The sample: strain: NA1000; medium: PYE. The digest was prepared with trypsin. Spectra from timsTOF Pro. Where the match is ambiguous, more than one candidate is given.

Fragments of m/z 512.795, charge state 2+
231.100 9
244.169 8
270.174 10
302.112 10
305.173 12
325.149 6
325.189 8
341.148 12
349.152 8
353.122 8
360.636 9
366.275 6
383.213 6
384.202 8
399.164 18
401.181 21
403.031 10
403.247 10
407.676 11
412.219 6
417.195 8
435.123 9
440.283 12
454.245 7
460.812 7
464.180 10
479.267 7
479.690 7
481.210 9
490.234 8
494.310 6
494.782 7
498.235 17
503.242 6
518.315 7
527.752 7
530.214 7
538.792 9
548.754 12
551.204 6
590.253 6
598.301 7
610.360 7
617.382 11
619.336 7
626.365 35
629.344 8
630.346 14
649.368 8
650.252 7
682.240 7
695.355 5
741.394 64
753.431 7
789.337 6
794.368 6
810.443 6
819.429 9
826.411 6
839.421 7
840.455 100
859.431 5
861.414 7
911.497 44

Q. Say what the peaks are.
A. 244.169 -> y2 +PK | 440.283 -> y4 +PV | 626.365 -> y5 +W | 741.394 -> y6 +D | 840.455 -> y7 +V | 911.497 -> y8 +A | 305.173 -> y5-17^2+ | 412.219 -> y7-17^2+ | 399.164 -> int(DWP) | 401.181 -> int(VDW) | 498.235 -> int(VDWP)

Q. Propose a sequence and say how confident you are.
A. LAVDWPVPK (prob. 0.99)

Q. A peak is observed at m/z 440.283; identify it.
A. The peak at m/z 440.283 comes from y4, that is, the last 4 residues (PVPK), charge 1+.

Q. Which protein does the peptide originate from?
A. Polyketide cyclase/lipid transport protein (CCNA_02117, A0A0H3CB55), residues 167 to 175.